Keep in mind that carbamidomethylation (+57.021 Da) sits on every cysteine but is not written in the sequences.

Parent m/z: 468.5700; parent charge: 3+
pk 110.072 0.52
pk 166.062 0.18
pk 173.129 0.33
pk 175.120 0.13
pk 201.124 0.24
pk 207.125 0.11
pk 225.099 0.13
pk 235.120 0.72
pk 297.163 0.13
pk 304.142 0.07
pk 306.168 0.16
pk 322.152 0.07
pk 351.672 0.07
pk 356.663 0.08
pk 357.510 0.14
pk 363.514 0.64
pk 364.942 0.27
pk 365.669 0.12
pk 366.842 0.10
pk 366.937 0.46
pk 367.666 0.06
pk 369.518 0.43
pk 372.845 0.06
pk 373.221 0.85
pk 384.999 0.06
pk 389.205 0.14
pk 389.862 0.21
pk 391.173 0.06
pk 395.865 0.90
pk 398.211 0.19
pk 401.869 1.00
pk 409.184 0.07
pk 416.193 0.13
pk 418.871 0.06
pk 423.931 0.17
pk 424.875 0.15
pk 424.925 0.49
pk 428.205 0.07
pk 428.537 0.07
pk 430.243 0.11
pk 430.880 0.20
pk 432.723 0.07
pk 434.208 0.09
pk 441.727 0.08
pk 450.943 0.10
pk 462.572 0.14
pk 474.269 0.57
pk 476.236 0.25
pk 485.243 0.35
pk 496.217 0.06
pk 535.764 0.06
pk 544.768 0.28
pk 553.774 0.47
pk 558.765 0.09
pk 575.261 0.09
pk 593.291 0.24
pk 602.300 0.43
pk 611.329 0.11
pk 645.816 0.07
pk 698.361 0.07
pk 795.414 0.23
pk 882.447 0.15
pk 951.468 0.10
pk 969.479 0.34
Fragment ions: [(175.120, "y1 +R"), (373.221, "y3 +PT"), (474.269, "y4 +T"), (611.329, "y5 +H"), (306.168, "y5++"), (698.361, "y6 +S"), (795.414, "y7 +P"), (398.211, "y7++"), (882.447, "y8 +S"), (441.727, "y8++"), (969.479, "y9 +S"), (485.243, "y9++"), (553.774, "y10++ +H"), (369.518, "y10+++"), (602.300, "y11++ +P"), (401.869, "y11+++"), (645.816, "y12++ +S"), (430.880, "y12+++"), (201.124, "b2 +IS"), (297.163, "y5-H2O++"), (389.205, "y7-H2O++"), (432.723, "y8-H2O++"), (951.468, "y9-H2O"), (476.236, "y9-H2O++"), (544.768, "y10-H2O++"), (593.291, "y11-H2O++"), (173.129, "a2"), (462.572, "p-H2O+++"), (207.125, "int(PH-CO)"), (225.099, "int(HS)"), (235.120, "int(PH)"), (304.142, "int(SPH-H2O)"), (322.152, "int(SPH)"), (409.184, "int(SPHS)"), (110.072, "H immonium")]
Sequence: ISPHSSPSHTPTR [90%]
Calculated mass: 1402.6953 Da
Precursor mass error: -5.1 ppm
Matched intensity: 65%
Bond coverage: 11 of 12
Source protein: Autophagy-related protein 2 homolog B (ATG2B, Q96BY7)
Organism: Homo sapiens

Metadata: The biological source of the sample is Homo sapiens. Ion dissociation was performed by HCD.